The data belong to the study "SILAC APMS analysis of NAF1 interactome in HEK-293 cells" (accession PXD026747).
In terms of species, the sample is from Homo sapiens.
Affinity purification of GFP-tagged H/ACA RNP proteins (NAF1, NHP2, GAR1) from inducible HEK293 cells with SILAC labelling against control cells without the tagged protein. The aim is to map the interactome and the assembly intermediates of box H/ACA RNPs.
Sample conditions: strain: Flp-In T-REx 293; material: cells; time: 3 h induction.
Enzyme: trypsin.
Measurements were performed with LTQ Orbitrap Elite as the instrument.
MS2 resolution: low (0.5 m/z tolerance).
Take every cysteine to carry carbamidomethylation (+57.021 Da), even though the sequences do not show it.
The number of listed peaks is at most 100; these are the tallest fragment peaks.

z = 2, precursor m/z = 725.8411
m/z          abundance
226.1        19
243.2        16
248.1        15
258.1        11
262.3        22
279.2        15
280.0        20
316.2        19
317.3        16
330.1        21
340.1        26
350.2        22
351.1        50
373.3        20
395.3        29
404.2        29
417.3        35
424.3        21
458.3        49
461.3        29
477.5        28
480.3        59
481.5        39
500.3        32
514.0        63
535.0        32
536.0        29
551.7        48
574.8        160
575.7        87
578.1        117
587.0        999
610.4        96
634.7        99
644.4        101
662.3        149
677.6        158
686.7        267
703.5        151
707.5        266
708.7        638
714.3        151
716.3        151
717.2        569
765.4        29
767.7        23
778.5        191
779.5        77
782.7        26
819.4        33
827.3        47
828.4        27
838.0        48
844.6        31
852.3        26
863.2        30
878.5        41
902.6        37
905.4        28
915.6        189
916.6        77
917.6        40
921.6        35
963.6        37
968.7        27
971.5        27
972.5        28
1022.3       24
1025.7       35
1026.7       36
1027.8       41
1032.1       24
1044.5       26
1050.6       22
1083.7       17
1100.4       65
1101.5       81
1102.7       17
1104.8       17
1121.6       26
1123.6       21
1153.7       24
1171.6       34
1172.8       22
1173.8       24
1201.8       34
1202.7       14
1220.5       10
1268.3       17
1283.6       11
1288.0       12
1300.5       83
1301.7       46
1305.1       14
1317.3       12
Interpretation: YDAGEHGLQEAEK(+4.03)
Assignment confidence: 0.99
Modifications: a SILAC label on K13 | Calculated mass: 1449.6674 Da | Neutral mass: 1449.668 Da
Ion assignments:
350.2	b3+
458.3	y8++
480.3	y4+
587.0	y11++
644.4	y12++
717.2	prec-H2O++
778.5	y7+
779.5	y7+ 13C
915.6	y8+
916.6	y8+ 13C
971.5	b9+
1044.5	y9+
1100.4	b10+
1101.5	y10+
1102.7	y10+ 13C
1171.6	b11+
1300.5	b12+
1301.7	b12+ 13C